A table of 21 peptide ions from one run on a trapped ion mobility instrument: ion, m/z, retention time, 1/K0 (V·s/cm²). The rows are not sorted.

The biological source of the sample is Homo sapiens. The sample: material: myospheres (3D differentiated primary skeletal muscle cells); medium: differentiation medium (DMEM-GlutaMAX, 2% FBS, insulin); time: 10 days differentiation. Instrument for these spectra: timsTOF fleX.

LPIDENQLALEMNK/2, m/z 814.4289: 30.8 min, 1/K0 1.026
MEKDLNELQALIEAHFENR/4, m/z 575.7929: 37.6 min, 1/K0 0.860
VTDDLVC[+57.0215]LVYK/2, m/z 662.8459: 32.6 min, 1/K0 0.927
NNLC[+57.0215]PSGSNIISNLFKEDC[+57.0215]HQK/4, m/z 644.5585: 31.9 min, 1/K0 0.872
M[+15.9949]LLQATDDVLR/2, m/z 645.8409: 26.4 min, 1/K0 0.922
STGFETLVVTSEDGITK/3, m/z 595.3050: 32.9 min, 1/K0 0.876
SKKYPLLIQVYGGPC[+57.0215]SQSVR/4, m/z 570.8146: 26.3 min, 1/K0 0.866
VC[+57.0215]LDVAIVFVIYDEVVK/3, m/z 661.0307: 42.1 min, 1/K0 0.945
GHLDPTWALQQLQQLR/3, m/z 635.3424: 37.7 min, 1/K0 0.902
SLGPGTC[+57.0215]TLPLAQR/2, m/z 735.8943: 25.8 min, 1/K0 0.965
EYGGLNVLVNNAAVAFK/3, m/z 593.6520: 38.0 min, 1/K0 0.860
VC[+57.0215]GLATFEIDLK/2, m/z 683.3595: 35.0 min, 1/K0 0.966
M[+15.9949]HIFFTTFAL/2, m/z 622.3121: 39.8 min, 1/K0 0.916
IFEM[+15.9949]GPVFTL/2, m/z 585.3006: 41.2 min, 1/K0 0.855
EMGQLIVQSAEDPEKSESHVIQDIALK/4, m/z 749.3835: 32.4 min, 1/K0 0.984
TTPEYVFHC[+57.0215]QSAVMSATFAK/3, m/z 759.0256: 29.9 min, 1/K0 0.975
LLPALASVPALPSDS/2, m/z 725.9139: 39.4 min, 1/K0 0.980
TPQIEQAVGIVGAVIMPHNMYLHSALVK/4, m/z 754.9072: 41.0 min, 1/K0 0.978
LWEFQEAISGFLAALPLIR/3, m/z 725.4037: 42.2 min, 1/K0 0.988
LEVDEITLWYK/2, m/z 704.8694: 36.8 min, 1/K0 0.954
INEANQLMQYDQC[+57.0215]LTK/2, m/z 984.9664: 29.5 min, 1/K0 1.098